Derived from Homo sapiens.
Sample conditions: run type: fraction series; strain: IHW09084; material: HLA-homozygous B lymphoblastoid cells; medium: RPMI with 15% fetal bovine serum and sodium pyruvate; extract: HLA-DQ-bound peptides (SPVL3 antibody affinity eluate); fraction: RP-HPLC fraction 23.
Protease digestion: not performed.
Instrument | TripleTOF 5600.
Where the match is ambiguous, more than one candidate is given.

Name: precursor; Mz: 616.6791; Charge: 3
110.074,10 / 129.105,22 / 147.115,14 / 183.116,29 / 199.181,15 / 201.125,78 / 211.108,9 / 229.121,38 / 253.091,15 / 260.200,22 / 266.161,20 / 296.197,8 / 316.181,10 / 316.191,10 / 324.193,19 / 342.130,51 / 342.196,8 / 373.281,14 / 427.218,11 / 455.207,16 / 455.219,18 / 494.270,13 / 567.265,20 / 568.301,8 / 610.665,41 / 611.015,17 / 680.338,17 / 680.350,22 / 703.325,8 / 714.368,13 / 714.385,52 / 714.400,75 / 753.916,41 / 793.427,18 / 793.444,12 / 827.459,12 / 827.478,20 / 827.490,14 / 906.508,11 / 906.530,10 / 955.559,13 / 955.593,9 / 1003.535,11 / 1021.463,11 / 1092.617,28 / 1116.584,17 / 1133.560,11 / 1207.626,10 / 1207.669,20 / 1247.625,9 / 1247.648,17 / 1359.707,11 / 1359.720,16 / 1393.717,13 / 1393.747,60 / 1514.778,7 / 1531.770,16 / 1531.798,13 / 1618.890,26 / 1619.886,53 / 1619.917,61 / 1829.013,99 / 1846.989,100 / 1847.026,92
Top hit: EVILWDHKIPEDILK, probability 99%
Mods: none
Molecular formula: C87H138N20O24
Error: -2.1 ppm
Share of listed intensity explained: 41%
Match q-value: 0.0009
Protein: Golgi-resident adenosine 3',5'-bisphosphate 3'-phosphatase (BPNT2, Q9NX62)
Position in protein: 142-156
Species: Homo sapiens
Neutral mass: 1847.015 Da
Explained peaks:
110.074,10 (Imm-H) / 129.105,22 (unknown) / 147.115,14 (y(1)+) / 183.116,29 (unknown) / 199.181,15 (unknown) / 201.125,78 (a(2)+) / 211.108,9 (b(2)-H2O+) / 229.121,38 (b(2)+) / 253.091,15 (unknown) / 260.200,22 (y(2)+) / 266.161,20 (unknown) / 296.197,8 (unknown) / 316.181,10 (unknown) / 316.191,10 (unknown) / 324.193,19 (b(3)-H2O+) / 342.130,51 (internal PED) / 342.196,8 (b(3)+) / 373.281,14 (y(3)+) / 427.218,11 (unknown) / 455.207,16 (unknown) / 455.219,18 (unknown) / 494.270,13 (internal DHKI) / 567.265,20 (internal WDHK) / 568.301,8 (internal PEDIL) / 610.665,41 (prec-H2O+++) / 611.015,17 (prec-NH3+++) / 680.338,17 (unknown) / 680.350,22 (unknown) / 703.325,8 (unknown) / 714.368,13 (unknown) / 714.385,52 (unknown) / 714.400,75 (y(6)+) / 753.916,41 (y(12)++) / 793.427,18 (unknown) / 793.444,12 (unknown) / 827.459,12 (unknown) / 827.478,20 (unknown) / 827.490,14 (y(7)+) / 906.508,11 (unknown) / 906.530,10 (unknown) / 955.559,13 (unknown) / 955.593,9 (y(8)+) / 1003.535,11 (b(8)-H2O+) / 1021.463,11 (unknown) / 1092.617,28 (unknown) / 1116.584,17 (unknown) / 1133.560,11 (unknown) / 1207.626,10 (unknown) / 1207.669,20 (y(10)+) / 1247.625,9 (unknown) / 1247.648,17 (unknown) / 1359.707,11 (unknown) / 1359.720,16 (unknown) / 1393.717,13 (unknown) / 1393.747,60 (y(11)+) / 1514.778,7 (unknown) / 1531.770,16 (unknown) / 1531.798,13 (unknown) / 1618.890,26 (unknown) / 1619.886,53 (unknown) / 1619.917,61 (y(13)+) / 1829.013,99 (unknown) / 1846.989,100 (unknown) / 1847.026,92 (unknown)